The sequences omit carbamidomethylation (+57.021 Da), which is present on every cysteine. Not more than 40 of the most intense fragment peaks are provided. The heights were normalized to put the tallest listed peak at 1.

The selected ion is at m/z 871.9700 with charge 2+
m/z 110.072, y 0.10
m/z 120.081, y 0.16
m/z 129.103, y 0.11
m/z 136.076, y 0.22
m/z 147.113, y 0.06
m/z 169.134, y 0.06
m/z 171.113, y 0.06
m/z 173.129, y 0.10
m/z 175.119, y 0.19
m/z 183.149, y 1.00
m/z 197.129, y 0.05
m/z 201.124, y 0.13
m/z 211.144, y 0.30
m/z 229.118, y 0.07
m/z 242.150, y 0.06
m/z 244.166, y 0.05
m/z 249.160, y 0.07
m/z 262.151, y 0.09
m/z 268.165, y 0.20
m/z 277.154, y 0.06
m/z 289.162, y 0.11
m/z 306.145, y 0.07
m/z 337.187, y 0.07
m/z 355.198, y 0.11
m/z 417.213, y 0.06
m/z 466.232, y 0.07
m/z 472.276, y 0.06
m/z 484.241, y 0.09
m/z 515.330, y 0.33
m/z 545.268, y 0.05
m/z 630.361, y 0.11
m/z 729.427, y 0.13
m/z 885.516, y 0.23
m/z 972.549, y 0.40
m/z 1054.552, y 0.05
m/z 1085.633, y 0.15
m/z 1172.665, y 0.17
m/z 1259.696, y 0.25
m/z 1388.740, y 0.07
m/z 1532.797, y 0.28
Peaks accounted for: 171.113: int(IG), 173.129: int(SL-28), 175.119: y1, 183.149: a2, 201.124: int(SL), 211.144: b2, 229.118: int(DL), 268.165: b3, 289.162: y2, 337.187: b4-18, 355.198: b4, 466.232: b5-18, 484.241: b5, 515.330: y4, 630.361: y5, 729.427: y6, 885.516: y8, 972.549: y9, 1085.633: y10, 1172.665: y11, 1259.696: y12, 1388.740: y13, 1532.797: y15
Sequence: PIGSESSLSGVVDLINR
Confidence in the match: 99%
Monoisotopic mass: 1741.9210 Da | Mass error: +2.5 ppm | Intensity explained: 77% | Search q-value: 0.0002 | Source protein: Elongation factor G, mitochondrial (MEF1, P25039) | Protein positions: 232-248 | Taxon: Saccharomyces cerevisiae | Observed mass: 1741.925 Da | Stretches of unproven order: P1-I2, G10-V11

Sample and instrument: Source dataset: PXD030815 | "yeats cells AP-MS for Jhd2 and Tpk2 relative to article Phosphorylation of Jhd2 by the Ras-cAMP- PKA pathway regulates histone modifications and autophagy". The sample was taken from Saccharomyces cerevisiae. Yeast grown in YPD to OD600 1.0; bead-beater lysis; anti-FLAG or IgG bead pull-down of tagged bait; on-bead reduction, alkylation, trypsin digestion; C18 desalting; nanoLC (PepMap C18, 70 min gradient) on Q Exactive HF, DDA; Proteome Discoverer search with phosphosites. Conditions of this sample: material: affinity-purified protein complexes from cell lysate; medium: YPD rich medium; time: grown to OD600 1.0; extract: anti-FLAG or IgG bead affinity purification, on-bead trypsin digest. Proteolytic enzyme: trypsin. Mass spectrometer: Q Exactive HF. Fragmentation method: HCD.